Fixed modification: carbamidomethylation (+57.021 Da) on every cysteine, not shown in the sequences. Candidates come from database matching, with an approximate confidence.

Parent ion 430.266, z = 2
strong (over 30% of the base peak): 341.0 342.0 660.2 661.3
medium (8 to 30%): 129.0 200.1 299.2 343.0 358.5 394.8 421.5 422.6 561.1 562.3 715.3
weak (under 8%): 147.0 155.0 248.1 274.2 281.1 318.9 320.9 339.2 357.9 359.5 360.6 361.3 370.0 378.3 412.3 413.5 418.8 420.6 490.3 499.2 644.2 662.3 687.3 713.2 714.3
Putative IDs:
#1 AKVAELTK (prob. 99%)
Theoretical neutral mass: 858.5175 Da
Protein match: Serine hydroxymethyltransferase (glyA, B2U7G7)
Labelled peaks:
ion	m/z
y6	660.2
y6 13C	661.3
y5	561.1
p-H2O(2+)	421.5
b2	200.1
y1-H2O	129.0
y7(2+)	394.8
b3	299.2
y5 13C	562.3
y3	361.3
b5	499.2
y4	490.3
b7	713.2
y1	147.0
y2	248.1

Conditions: The peptides result from digestion with trypsin. Recorded on LTQ Orbitrap. Fragment masses are of low resolution, good to about 0.5 m/z.